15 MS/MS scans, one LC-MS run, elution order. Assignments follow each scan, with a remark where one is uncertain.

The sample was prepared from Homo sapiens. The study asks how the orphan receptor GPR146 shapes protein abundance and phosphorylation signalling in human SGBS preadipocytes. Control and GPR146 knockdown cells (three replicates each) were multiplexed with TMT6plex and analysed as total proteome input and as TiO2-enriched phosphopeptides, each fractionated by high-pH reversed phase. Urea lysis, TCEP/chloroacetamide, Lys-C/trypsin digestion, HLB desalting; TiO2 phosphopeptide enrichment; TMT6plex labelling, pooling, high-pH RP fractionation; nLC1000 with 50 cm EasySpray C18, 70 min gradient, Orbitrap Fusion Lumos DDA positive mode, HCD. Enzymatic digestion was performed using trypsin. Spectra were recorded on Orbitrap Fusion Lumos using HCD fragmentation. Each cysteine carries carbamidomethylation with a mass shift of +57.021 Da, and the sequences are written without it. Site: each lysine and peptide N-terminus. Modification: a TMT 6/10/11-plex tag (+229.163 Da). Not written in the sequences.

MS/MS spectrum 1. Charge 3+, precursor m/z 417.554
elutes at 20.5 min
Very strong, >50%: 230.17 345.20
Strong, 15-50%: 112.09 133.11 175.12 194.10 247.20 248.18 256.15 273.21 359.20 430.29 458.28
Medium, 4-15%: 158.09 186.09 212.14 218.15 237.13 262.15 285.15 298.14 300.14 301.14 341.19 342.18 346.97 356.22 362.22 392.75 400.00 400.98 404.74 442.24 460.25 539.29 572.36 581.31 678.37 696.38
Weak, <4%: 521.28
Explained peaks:
y1+ +R	175.12
y2+ +S	262.15
y3+ +P	359.20
b1+ +D	345.20
b2+ +I	458.28
b4++ +PR	356.22
y1-NH3+	158.09
y3-H2O+	341.19
y3-NH3+	342.18
y4-H3PO4+	442.24
y7-H3PO4++	404.74
a2+	430.29
imm(R-NH3)	112.09
whole tag	230.17
Plausible peptides:
1. DIPRT[Phospho]PSR, probability 95%

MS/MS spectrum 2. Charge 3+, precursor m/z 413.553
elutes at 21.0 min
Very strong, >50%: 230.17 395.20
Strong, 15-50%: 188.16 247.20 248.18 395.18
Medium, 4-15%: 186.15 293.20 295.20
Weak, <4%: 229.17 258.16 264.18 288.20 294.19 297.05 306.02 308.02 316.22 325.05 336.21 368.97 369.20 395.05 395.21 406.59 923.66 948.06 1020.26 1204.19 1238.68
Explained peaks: none
Plausible peptides: not identified

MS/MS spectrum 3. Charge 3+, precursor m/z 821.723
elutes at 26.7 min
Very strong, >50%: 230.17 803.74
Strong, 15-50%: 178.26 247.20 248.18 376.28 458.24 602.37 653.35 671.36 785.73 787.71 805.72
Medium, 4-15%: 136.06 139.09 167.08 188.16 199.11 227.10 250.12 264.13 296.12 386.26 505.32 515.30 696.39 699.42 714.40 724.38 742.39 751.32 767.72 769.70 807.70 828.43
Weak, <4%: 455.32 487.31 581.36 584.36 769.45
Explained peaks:
y5+	602.37
y6+ +P	699.42
y5-H2O+	584.36
whole tag	230.17
Plausible peptides:
1. S[Phospho]YDNLTTACDNTVPLASRR, probability 15%
2. SY[Phospho]DNLTTACDNTVPLASRR, probability 15%
3. SYDNLT[Phospho]TACDNTVPLASRR, probability 10%
4. SYDNLTTACDNTVPLAS[Phospho]RR, probability 5%
5. another sequence or form, probability 55%
Too few site-determining ions to place the modification firmly.

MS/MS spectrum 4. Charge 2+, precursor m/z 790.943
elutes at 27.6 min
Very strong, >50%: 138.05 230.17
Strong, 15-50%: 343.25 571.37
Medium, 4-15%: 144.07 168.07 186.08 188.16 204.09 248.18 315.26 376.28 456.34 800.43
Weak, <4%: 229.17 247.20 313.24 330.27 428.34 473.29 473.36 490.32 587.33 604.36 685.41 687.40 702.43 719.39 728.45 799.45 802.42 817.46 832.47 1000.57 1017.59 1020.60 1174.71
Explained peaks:
y1+ +K	376.28
b1+ +I	343.25
b2+ +L	456.34
b3+ +D	571.37
b4+ +N	685.41
a1+	315.26
a2+	428.34
whole tag	230.17
Plausible peptides:
1. ILDNLM[Oxidation]EMK, probability 50%
2. ILDNLMEM[Oxidation]K, probability 25%
3. another sequence or form, probability 25%
Too few site-determining ions to place the modification firmly.

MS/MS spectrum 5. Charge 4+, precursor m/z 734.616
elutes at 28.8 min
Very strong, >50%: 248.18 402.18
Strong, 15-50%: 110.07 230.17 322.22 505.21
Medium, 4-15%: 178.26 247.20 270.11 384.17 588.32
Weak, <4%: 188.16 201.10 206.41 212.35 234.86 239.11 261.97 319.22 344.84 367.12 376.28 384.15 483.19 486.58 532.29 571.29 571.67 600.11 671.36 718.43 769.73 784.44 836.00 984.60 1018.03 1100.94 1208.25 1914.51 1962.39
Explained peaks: none
Plausible peptides: unknown

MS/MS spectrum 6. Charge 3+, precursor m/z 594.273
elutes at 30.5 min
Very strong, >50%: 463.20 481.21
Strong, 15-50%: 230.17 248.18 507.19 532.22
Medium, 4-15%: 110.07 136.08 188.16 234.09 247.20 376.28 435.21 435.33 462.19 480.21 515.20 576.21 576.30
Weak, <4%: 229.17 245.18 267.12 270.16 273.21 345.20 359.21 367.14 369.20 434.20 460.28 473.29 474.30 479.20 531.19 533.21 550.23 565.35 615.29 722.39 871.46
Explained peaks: none
Plausible peptides: unassigned

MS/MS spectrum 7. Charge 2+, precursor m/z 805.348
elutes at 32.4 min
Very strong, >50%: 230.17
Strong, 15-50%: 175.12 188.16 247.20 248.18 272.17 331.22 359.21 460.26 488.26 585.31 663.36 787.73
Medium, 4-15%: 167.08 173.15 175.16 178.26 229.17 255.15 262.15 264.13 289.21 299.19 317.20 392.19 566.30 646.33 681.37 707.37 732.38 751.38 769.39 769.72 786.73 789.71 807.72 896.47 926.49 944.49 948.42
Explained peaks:
y1+ +R	175.12
y2+ +P	272.17
b1+ +E	359.21
b2+ +E	488.26
b3+ +P	585.31
y2-NH3+	255.15
y5-H3PO4+	566.30
y6-H3PO4+	663.36
b5-H3PO4+	751.38
a1+	331.22
a2+	460.26
whole tag	230.17
Plausible peptides:
1. EEPPS[Phospho]PPQS[Phospho]PR, probability 95%

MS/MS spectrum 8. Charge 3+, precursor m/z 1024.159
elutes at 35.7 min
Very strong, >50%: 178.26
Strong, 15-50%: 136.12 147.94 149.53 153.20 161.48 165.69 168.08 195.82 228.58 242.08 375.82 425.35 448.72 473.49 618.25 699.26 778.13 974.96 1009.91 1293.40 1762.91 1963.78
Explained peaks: none
Plausible peptides: not identified

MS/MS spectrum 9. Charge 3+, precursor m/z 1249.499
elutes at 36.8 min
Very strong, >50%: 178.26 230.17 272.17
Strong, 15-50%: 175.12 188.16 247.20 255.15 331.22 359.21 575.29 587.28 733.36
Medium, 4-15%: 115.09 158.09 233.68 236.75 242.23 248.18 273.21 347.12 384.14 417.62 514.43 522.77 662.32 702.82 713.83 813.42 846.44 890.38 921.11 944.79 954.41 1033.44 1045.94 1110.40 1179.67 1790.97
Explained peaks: none
Plausible peptides: unassigned

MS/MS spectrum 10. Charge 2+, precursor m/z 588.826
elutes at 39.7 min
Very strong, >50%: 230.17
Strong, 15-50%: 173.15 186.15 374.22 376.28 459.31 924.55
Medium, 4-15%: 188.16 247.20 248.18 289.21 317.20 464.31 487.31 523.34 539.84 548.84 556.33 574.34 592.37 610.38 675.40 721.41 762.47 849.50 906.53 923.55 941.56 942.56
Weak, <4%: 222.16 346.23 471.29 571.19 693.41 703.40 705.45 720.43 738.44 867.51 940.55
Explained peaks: none
Plausible peptides: not identified

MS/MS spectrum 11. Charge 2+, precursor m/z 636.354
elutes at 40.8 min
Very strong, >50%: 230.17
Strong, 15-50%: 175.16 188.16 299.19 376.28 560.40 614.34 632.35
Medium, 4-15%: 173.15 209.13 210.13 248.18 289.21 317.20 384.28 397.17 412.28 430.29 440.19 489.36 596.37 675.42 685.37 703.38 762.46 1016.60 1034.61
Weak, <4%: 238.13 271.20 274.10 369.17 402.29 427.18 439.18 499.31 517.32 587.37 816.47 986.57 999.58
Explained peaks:
y1+ +K	376.28
y2+ +L	489.36
y3+ +A	560.40
b1+ +S[Phospho]	397.17
b4-H3PO4+	614.34
b5-H3PO4+	685.37
a1+	369.17
precursor-H3PO4++	587.37
whole tag	230.17
Plausible peptides:
1. S[Phospho]ESVALK, probability 35%
2. SES[Phospho]VALK, probability 25%
3. VT[Phospho]SDLAK, probability 15%
4. another sequence or form, probability 25%

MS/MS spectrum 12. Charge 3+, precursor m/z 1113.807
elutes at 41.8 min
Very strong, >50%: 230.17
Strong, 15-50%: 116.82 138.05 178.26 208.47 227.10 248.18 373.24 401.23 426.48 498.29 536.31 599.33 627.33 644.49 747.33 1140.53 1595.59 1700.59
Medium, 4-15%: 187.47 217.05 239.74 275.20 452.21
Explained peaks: none
Plausible peptides: none found

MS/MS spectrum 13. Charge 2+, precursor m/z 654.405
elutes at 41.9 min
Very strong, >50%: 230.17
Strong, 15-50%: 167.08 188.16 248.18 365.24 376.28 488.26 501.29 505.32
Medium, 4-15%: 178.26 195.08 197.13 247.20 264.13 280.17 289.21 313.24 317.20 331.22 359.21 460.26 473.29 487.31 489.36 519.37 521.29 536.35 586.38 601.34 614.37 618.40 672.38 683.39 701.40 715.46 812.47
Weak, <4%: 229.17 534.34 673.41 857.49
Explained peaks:
y1+ +K	376.28
y2+ +L	489.36
b1+ +E	359.21
b2+ +E	488.26
b3+ +I	601.34
b4+ +A	672.38
a1+	331.22
a2+	460.26
whole tag	230.17
Plausible peptides:
1. EEIAFLK, probability 95%

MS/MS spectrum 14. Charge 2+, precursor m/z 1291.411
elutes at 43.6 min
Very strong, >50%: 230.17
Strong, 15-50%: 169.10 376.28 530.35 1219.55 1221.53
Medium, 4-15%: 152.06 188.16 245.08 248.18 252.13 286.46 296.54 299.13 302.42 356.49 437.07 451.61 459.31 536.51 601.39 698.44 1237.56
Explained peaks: none
Plausible peptides: not identified

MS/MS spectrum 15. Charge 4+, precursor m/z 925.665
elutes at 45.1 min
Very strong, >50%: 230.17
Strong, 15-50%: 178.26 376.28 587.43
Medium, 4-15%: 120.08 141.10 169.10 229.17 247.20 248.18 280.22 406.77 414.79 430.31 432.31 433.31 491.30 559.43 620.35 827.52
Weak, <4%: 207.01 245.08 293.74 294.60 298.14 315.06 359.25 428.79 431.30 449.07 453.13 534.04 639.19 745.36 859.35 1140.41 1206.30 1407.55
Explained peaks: none
Plausible peptides: unassigned